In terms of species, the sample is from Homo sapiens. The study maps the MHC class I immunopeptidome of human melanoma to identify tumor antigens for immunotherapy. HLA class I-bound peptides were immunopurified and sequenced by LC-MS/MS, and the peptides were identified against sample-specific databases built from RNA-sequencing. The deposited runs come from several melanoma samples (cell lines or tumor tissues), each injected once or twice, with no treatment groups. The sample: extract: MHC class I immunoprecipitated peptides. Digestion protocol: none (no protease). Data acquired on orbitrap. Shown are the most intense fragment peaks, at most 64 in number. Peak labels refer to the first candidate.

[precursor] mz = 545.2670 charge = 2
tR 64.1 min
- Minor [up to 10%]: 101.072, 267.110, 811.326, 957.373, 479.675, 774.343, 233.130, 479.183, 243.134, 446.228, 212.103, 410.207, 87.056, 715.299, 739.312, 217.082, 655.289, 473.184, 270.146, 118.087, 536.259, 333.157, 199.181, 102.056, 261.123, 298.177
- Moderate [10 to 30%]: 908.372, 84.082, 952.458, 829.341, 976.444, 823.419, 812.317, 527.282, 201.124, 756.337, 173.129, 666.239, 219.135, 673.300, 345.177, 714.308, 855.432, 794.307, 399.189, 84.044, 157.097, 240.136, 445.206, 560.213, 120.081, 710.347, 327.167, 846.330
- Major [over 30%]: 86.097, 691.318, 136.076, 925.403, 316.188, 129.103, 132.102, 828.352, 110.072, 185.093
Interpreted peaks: [(132.10, "y1"), (219.14, "y2"), (316.19, "y3"), (473.18, "b4"), (560.21, "b5"), (673.30, "b6"), (774.34, "b7"), (201.12, "y2-H2O"), (298.18, "y3-H2O"), (655.29, "b6-H2O"), (710.35, "b7-CH4SO"), (756.34, "b7-H2O"), (536.26, "precursor-H2O(2+)"), (86.10, "immonium L/I"), (87.06, "immonium N")]
Candidates:
  M[+15.9949]PNNSLTPSL	0.99
Monoisotopic mass: 1088.5172 Da; Matched intensity: 26%; Cleavages seen: 6 of 9; Organism: Homo sapiens; Order taken from the database: M1-N4